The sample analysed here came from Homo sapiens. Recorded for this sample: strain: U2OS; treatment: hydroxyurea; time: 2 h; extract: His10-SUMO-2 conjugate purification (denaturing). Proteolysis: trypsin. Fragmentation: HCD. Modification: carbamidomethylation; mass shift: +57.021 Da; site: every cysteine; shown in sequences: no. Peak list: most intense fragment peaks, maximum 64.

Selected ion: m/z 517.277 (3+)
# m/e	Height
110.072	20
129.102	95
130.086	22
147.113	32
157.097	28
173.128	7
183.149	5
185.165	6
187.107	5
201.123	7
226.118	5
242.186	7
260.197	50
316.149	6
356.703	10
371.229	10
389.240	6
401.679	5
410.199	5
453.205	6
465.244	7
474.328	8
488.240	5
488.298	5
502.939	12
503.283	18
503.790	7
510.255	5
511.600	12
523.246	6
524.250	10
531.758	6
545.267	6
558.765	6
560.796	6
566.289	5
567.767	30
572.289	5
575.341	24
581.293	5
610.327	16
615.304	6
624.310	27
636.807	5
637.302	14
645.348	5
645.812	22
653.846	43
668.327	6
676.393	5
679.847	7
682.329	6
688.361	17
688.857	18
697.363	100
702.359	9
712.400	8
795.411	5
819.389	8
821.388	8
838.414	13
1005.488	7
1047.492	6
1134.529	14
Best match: [Carbamyl]-LSSVDRHHSVEIK 99%
Mods: carbamylation on the N-terminus
Chemical formula: C65H108N22O22
Monoisotopic mass: 1548.8009 Da
From protein: Scaffold attachment factor B2 (SAFB2, Q14151)
Position in protein: 505-517
Observed mass: 1548.809 Da
Labelled peaks: 147.113 (y1) | 260.197 (y2) | 389.240 (y3) | 575.341 (y5) | 712.400 (y6) | 356.703 (y6 2+) | 503.283 (y8 2+) | 560.796 (y9 2+) | 610.327 (y10 2+) | 653.846 (y11 2+) | 697.363 (y12 2+) | 465.244 (y12 3+) | 157.097 (b1) | 838.414 (b7) | 488.240 (b8 2+) | 531.758 (b9 2+) | 581.293 (b10 2+) | 645.812 (b11 2+) | 702.359 (b12 2+) | 130.086 (y1-NH3) | 242.186 (y2-H2O) | 371.229 (y3-H2O) | 688.361 (y12-H2O 2+) | 226.118 (b2-H2O) | 821.388 (b7-NH3) | 523.246 (b9-NH3 2+) | 572.289 (b10-H2O 2+) | 636.807 (b11-H2O 2+) | 637.302 (b11-NH3 2+) | 129.102 (a1) | 511.600 (p-NH3 3+) | 187.107 (int SV) | 316.149 (int SVE) | 110.072 (imm. H) | 688.857 (y12-H2O 2+ isotope)